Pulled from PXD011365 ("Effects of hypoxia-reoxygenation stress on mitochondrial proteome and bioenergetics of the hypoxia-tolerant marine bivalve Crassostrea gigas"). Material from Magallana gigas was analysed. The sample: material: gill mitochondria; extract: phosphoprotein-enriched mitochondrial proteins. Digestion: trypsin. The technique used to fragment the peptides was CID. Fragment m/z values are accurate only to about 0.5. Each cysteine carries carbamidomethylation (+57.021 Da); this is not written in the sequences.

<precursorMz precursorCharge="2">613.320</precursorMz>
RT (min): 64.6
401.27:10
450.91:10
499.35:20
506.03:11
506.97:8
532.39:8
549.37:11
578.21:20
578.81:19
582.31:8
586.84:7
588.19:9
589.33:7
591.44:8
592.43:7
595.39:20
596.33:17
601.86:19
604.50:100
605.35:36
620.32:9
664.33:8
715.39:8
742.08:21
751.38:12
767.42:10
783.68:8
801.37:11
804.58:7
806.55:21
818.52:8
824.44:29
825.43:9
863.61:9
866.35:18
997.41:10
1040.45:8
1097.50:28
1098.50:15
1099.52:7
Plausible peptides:
1. KGSEGFAINFR, 0.99
Elemental formula: C55H84N16O16; Explained intensity: 39%; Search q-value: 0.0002; Neutral mass: 1224.625 Da
Annotated peaks:
401.27:10 [?]
450.91:10 [?]
499.35:20 [?]
506.03:11 [?]
506.97:8 [?]
532.39:8 [y4-17]
549.37:11 [y4]
578.21:20 [?]
578.81:19 [?]
582.31:8 [?]
586.84:7 [?]
588.19:9 [b6-18]
589.33:7 [?]
591.44:8 [?]
592.43:7 [?]
595.39:20 [?]
596.33:17 [?]
601.86:19 [?]
604.50:100 [p-18(2+)]
605.35:36 [?]
620.32:9 [y5]
664.33:8 [?]
715.39:8 [?]
742.08:21 [?]
751.38:12 [?]
767.42:10 [y6]
783.68:8 [?]
801.37:11 [?]
804.58:7 [?]
806.55:21 [?]
818.52:8 [?]
824.44:29 [y7]
825.43:9 [y7 isotope]
863.61:9 [?]
866.35:18 [?]
997.41:10 [?]
1040.45:8 [y9]
1097.50:28 [y10]
1098.50:15 [y10 isotope]
1099.52:7 [?]